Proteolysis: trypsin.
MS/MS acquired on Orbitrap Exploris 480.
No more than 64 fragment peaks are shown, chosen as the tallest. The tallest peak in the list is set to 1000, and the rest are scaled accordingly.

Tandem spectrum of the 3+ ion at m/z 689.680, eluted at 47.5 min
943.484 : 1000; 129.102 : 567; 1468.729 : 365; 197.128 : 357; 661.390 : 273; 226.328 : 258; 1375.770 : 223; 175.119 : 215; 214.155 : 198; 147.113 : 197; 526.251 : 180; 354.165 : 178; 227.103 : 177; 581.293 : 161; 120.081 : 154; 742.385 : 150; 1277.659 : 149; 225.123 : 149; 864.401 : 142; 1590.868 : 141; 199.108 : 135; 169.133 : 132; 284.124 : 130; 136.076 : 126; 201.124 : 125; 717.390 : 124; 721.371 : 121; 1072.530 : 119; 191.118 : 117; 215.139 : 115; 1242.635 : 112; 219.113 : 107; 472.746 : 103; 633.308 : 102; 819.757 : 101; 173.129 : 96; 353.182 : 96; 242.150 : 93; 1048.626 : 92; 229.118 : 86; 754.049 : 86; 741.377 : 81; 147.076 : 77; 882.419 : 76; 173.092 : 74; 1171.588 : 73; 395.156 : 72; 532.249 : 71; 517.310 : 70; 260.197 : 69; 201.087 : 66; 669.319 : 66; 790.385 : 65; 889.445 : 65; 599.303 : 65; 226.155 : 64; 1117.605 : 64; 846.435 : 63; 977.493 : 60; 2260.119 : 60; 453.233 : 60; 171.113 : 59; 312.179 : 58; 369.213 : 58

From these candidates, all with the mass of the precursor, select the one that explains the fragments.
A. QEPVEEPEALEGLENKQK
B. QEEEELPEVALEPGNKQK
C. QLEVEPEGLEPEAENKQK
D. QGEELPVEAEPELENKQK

C, namely QLEVEPEGLEPEAENKQK. Looking at matched b and y ions, we get 2 for A, 2 for B, 11 for C and 3 for D.

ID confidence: 99%
Peaks accounted for: 129.102 is y1-H2O, 147.113 is y1, 214.155 is a2, 225.123 is b2-NH3, 242.150 is b2, 284.124 is internal PEG, 353.182 is b3-H2O, 354.165 is b3-NH3, 453.233 is b4-NH3, 517.310 is y4, 526.251 is internal PEGLE, 581.293 is b5-H2O, 599.303 is b5, 669.319 is internal PEAENK, 717.390 is y6, 790.385 is y14-H2O++, 846.435 is y7, 882.419 is b8, 943.484 is y8, 977.493 is b9-H2O, 1072.530 is y9, 1242.635 is y11, 1468.729 is y13